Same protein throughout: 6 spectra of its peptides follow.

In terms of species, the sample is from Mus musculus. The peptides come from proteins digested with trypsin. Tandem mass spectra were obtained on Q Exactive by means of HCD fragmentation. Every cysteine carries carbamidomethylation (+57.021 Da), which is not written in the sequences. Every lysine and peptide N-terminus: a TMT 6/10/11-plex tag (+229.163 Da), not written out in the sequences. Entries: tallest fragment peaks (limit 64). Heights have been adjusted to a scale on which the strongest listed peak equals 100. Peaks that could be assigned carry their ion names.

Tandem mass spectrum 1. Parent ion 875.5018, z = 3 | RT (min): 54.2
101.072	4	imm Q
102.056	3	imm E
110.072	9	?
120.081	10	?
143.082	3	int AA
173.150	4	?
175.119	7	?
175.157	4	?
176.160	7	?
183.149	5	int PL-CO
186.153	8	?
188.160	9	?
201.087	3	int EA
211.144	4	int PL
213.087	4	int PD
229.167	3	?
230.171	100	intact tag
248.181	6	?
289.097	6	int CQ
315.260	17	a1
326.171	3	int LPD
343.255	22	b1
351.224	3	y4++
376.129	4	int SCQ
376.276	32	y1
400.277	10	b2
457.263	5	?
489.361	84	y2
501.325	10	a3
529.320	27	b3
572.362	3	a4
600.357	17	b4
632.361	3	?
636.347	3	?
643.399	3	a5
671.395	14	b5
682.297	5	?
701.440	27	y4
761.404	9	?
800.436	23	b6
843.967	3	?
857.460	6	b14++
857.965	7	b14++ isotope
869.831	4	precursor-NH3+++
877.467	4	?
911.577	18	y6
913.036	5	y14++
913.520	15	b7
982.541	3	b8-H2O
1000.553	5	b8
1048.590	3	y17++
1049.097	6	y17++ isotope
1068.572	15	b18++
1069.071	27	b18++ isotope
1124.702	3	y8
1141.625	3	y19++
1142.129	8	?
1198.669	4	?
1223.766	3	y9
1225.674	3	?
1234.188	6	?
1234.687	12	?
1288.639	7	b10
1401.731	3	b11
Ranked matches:
1. LGEAAQ(+0.98)LSCQIVGRPLPDIK	0.99

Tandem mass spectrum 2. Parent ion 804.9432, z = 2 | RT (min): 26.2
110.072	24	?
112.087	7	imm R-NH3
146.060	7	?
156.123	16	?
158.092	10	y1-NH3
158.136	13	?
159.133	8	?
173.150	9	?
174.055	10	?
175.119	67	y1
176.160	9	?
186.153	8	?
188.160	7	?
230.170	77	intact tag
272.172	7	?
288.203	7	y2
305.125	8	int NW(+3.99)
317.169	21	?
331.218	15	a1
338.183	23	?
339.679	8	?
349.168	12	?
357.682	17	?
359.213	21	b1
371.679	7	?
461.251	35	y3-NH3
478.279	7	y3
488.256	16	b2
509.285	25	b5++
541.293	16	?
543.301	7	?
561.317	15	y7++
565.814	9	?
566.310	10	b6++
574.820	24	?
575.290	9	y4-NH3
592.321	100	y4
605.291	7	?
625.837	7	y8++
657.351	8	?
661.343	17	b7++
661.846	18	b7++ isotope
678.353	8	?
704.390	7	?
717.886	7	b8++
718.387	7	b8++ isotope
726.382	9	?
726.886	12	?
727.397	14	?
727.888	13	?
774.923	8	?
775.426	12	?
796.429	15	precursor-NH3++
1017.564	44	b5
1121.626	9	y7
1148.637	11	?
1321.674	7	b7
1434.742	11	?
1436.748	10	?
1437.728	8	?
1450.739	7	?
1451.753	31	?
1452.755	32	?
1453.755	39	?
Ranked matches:
1. EEGKDNW(+3.99)IR	0.90

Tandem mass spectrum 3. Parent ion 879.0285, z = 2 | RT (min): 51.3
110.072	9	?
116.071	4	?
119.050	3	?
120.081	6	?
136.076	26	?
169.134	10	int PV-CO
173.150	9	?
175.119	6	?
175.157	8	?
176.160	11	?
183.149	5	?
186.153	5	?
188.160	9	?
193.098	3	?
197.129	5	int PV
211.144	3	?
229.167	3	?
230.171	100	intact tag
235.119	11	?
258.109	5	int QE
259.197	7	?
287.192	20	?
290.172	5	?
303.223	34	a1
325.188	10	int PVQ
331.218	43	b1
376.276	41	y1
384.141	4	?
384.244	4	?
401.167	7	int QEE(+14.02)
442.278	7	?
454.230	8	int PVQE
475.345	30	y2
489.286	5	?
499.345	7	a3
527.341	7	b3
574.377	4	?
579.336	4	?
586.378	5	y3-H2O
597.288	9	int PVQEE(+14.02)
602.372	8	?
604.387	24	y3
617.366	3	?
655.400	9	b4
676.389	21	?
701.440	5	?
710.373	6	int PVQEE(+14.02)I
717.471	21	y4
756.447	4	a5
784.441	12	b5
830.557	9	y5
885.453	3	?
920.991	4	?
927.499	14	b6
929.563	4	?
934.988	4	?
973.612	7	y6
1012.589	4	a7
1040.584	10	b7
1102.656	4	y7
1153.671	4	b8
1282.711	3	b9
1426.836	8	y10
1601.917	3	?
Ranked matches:
1. TPVQEE(+14.02)IIEVK	0.90

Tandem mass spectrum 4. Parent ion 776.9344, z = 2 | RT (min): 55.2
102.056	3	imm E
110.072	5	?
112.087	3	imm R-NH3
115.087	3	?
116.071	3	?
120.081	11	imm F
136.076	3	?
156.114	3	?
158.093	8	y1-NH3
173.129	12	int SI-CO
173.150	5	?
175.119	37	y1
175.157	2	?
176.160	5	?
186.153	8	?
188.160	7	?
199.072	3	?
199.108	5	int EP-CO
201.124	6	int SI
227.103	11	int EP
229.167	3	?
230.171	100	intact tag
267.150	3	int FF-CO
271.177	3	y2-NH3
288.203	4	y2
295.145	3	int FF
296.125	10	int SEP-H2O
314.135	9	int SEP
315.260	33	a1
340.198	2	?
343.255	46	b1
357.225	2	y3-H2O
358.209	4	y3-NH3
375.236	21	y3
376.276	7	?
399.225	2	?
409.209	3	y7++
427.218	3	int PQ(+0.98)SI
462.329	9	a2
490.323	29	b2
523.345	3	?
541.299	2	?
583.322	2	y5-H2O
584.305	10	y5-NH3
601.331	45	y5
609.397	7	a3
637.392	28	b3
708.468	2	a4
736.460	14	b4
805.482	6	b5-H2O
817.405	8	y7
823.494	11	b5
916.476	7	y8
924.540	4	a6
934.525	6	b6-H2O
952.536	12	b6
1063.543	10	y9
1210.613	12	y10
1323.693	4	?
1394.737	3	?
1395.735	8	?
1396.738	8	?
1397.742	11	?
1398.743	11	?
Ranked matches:
1. LFFVSEPQ(+0.98)SIR	0.98

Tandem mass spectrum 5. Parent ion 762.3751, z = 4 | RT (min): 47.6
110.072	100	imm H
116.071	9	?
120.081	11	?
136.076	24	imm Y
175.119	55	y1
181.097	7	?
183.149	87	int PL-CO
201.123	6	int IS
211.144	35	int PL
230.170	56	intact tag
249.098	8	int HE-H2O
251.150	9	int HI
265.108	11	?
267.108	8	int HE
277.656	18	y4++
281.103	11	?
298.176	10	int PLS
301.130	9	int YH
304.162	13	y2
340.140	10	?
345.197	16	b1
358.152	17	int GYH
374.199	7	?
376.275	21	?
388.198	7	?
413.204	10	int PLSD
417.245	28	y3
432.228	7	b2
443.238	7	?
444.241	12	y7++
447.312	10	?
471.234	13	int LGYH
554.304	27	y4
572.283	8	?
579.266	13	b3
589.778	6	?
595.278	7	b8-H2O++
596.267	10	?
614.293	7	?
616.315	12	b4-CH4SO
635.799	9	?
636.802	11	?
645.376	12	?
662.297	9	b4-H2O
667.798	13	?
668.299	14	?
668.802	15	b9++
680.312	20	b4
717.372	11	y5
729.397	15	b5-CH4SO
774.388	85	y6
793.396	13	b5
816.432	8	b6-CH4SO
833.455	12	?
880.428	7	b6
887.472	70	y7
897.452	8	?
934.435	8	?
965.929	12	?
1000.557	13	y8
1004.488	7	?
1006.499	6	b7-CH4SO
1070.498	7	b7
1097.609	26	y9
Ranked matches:
1. DSM(+15.99)TISW(+3.99)HEPLSDGGSPILGYHIER	0.90

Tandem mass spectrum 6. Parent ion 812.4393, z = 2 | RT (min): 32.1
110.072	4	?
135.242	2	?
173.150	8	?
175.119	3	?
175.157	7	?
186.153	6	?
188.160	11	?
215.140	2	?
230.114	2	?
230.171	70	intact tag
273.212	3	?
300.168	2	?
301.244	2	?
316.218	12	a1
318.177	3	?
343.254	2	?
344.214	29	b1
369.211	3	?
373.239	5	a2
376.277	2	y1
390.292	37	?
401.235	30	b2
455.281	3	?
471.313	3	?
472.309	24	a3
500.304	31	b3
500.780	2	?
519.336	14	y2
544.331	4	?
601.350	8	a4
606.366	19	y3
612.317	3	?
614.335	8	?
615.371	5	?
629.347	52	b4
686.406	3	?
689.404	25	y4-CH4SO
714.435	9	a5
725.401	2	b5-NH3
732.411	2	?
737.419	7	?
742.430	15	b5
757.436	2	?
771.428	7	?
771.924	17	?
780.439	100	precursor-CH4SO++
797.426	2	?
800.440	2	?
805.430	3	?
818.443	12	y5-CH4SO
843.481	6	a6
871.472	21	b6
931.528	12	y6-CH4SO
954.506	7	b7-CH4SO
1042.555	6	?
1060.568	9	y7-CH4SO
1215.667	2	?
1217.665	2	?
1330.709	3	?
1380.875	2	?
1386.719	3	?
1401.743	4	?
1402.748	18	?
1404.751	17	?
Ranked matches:
1. NGVEIEM(+15.99)SE(+14.02)K	0.90

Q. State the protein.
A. Titin (Ttn, A2ASS6).